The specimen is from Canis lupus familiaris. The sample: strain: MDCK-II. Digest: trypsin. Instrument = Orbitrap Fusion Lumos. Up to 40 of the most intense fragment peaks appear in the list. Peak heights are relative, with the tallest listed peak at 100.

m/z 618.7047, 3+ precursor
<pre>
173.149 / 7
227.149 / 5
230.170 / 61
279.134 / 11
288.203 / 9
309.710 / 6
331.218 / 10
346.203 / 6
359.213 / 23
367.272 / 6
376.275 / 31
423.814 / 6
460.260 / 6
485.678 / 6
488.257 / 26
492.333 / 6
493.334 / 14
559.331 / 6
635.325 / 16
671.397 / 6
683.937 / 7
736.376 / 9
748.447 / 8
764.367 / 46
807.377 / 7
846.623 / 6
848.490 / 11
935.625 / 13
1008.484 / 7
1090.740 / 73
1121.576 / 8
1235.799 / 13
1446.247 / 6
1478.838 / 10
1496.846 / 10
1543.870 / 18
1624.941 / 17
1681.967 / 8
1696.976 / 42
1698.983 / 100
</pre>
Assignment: [+229.1629]-EEFEPFLK[+229.1629]K[+229.1629] (prob. 99%)
Molecular formula: C80[13C]12H143N14[15N]3O22
Calculated monoisotopic mass: 1853.0907 Da
Mass error: +0.8 ppm
Bonds covered: 7 of 8
Protein match: RNA helicase (IFIH1, A0A8C0NRW6)
Protein positions: 376-384
Precursor neutral mass: 1853.092 Da
Stretches of unproven order: P5-F6
Annotation:
1090.740: y5
230.170: whole tag
764.367: b4
376.275: y1
488.257: b2
359.213: b1
635.325: b3
331.218: a1
1478.838: b8
736.376: a4
748.447: y8++
1121.576: b7
1008.484: b6
683.937: y7++
846.623: y3
423.814: y3++
460.260: a2
367.272: y2++